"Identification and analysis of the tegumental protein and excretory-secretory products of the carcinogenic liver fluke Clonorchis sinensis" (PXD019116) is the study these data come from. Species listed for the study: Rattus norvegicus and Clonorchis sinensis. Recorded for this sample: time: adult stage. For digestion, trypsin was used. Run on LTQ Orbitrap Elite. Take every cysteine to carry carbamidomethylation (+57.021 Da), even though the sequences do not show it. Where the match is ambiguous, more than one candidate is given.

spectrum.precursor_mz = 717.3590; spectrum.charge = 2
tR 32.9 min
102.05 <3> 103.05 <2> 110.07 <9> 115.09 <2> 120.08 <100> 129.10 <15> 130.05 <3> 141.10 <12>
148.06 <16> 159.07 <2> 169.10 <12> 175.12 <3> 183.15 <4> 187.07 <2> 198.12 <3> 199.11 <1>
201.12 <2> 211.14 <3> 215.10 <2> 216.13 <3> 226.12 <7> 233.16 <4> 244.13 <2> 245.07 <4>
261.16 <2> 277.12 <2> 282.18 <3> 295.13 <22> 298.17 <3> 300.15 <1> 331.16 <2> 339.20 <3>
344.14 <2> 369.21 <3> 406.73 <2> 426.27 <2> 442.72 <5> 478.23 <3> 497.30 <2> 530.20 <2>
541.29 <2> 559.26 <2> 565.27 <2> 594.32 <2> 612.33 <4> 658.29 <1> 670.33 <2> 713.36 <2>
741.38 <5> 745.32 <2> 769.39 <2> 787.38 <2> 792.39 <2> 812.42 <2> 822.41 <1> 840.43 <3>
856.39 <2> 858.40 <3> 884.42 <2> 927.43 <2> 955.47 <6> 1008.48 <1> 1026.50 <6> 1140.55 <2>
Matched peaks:
148.06  y1 +E
295.13  y2 +F
169.10  b2 +AP
282.18  b3 +L
369.21  b4 +S
497.30  b5 +K
612.33  b6 +D
741.38  b7 +E
840.43  b8 +V
955.47  b9 +D
478.23  b9^2
1026.50  b10 +A
130.05  y1-18
277.12  y2-18
594.32  b6-18
822.41  b8-18
1008.48  b10-18
141.10  a2
159.07  internal-DA-28
183.15  internal-PL-28
187.07  internal-DA
198.12  internal-SK-18
201.12  internal-LS
211.14  internal-PL
215.10  internal-VD
216.13  internal-SK
233.16  internal-LF-28
244.13  internal-KD
245.07  internal-DE
261.16  internal-LF
298.17  internal-PLS
300.15  internal-DAL
331.16  internal-SKD
344.14  internal-DEV
426.27  internal-PLSK
541.29  internal-PLSKD
670.33  internal-PLSKDE
102.05  imm E
120.08  imm F
Best candidate: APLSKDEVDALFE
Match confidence: 99%
Next best: none
Mods: none
Formula: C64H100N14O23
Monoisotopic mass: 1432.7086 Da
Mass error: -3.6 ppm
Cleavages seen: 11 of 12
Protein: Myoglobin (CSKR_112293, Q8T6J8)
Observed mass: 1432.703 Da